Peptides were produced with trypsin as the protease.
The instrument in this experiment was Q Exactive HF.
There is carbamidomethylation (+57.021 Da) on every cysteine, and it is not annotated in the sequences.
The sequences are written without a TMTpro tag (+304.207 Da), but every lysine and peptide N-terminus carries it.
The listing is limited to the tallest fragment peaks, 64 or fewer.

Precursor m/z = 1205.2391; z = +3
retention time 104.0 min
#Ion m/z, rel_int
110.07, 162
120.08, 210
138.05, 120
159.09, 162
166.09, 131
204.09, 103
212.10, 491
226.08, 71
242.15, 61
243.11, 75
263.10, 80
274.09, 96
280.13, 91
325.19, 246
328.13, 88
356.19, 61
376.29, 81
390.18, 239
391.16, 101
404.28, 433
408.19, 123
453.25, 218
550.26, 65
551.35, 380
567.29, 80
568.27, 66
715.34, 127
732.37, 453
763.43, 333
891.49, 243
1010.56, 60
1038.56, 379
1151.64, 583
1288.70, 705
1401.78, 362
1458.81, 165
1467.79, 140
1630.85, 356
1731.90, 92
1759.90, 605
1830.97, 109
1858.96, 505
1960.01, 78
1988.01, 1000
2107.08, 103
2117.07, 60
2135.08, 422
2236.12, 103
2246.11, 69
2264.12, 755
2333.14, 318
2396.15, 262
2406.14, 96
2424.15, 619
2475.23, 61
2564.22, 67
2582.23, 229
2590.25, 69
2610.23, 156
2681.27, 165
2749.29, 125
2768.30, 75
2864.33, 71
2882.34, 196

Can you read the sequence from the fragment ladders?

Charge 3+ and m/z 1205.2391 put the neutral mass of the precursor at 3612.695 Da.

Reading from the C-terminal end, the y series starts at water plus a proton (19.018):
y1 166.09: +147.07 = F
y2 280.13: +114.04 = N
y3 408.19: +128.06 = Q
y(n) 732.37: +324.18 = residues left unassigned
Final y -> MH+: 2881.33 = residues left unassigned

b series, N-terminal residue first, counted from a proton (1.007):
b1 404.28: +403.27 = V with the terminal +304.21
b2 551.35: +147.07 = F
b4 763.43: +212.08 = a gap that could be D + P
b5 891.49: +128.06 = Q
b6 1038.56: +147.07 = F
b7 1151.64: +113.08 = L/I
b8 1288.70: +137.06 = H
b9 1401.78: +113.08 = L/I
b10 1458.81: +57.03 = G
b12 1630.85: +172.04 = a gap that could be D + G
b13 1759.90: +129.05 = E
b14 1858.96: +99.06 = V
b15 1988.01: +129.05 = E
b16 2135.08: +147.07 = F
b17 2264.12: +129.04 = E
b18 2424.15: +160.03 = C(+57.02)
b19 2610.23: +186.08 = W
b20 2681.27: +71.04 = A
b21 2768.30: +87.03 = S
b22 2882.34: +114.04 = N

From these steps alone: VF<gap 212.08>QFLHLG<gap 172.04>EVEFECWASN<gap 324.18>QNF. Any L could be I.

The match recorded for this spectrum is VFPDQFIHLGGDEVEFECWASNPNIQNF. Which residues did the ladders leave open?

The gap of 212.08 is PD, calculated 212.080.
The gap of 172.04 is GD, calculated 172.048.
The gap of 324.18 is PNI, calculated 324.180.
Peptide mass: 3612.694 Da (calculated).

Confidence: 99%
Marked peaks: imm. H at 110.07 | imm. F at 120.08 | imm. W at 159.09 | y1 at 166.09 | internal NP at 212.10 | internal IQ at 242.15 | internal QN at 243.11 | y2-17 at 263.10 | y2 at 280.13 | internal PNI at 325.19 | internal NIQ at 356.19 | a1 at 376.29 | y3-18 at 390.18 | y3-17 at 391.16 | b1 at 404.28 | y3 at 408.19 | internal PNIQ at 453.25 | b2 at 551.35 | internal PNIQN at 567.29 | y6-17 at 715.34 | y6 at 732.37 | b4 at 763.43 | b5 at 891.49 | a6 at 1010.56 | b6 at 1038.56 | b7 at 1151.64 | b8 at 1288.70 | b9 at 1401.78 | b10 at 1458.81 | b12 at 1630.85 | a13 at 1731.90 | b13 at 1759.90 | a14 at 1830.97 | b14 at 1858.96 | a15 at 1960.01 | b15 at 1988.01 | a16 at 2107.08 | b16-18 at 2117.07 | b16 at 2135.08 | a17 at 2236.12 | b17-18 at 2246.11 | b17 at 2264.12 | a18 at 2396.15 | b18-18 at 2406.14 | b18 at 2424.15 | a19 at 2582.23 | b19 at 2610.23 | b20 at 2681.27 | b21 at 2768.30 | b22-18 at 2864.33 | b22 at 2882.34